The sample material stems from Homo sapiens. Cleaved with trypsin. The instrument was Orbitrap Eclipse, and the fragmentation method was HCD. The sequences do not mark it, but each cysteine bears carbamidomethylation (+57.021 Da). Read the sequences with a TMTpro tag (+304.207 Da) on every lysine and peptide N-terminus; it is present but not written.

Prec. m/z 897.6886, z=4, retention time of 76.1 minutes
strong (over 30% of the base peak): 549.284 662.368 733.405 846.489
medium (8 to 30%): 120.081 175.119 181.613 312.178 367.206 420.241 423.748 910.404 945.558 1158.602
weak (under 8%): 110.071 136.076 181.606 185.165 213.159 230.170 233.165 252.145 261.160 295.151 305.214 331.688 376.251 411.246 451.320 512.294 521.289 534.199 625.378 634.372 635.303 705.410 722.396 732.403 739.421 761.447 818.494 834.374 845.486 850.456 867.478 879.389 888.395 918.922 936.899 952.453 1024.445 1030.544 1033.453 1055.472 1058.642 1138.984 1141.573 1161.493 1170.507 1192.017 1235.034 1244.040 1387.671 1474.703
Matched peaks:
* 175.119 = y1
* 312.178 = y2
* 411.246 = y3
* 512.294 = y4
* 625.378 = y5
* 739.421 = y6
* 867.478 = y7
* 1030.544 = y8
* 1158.602 = y9
* 1387.671 = y12
* 1474.703 = y13
* 1055.472 = y19++
* 1192.017 = y22++
* 952.453 = y26+++
* 420.241 = b1
* 549.284 = b2
* 662.368 = b3
* 733.405 = b4
* 846.489 = b5
* 945.558 = b6
* 1058.642 = b7
* 295.151 = y2-NH3
* 722.396 = y6-NH3
* 850.456 = y7-NH3
* 1141.573 = y9-NH3
* 521.289 = a2
* 634.372 = a3
* 705.410 = a4
* 818.494 = a5
* 185.165 = internal-LV-CO
* 213.159 = internal-LV
* 233.165 = internal-LF-CO
* 261.160 = internal-LF
* 110.071 = immonium H
* 120.081 = immonium F
* 136.076 = immonium Y
* 305.214 = tag ion
Match: DEIALVLFGTDGTDNPLSGGDQYQNITVHR with a potassium ion in place of a proton (+37.956 Da) (unlocalised)
Conf.: 0.90
From protein: X-ray repair cross-complementing protein 5 (XRCC5, P13010); Organism: Homo sapiens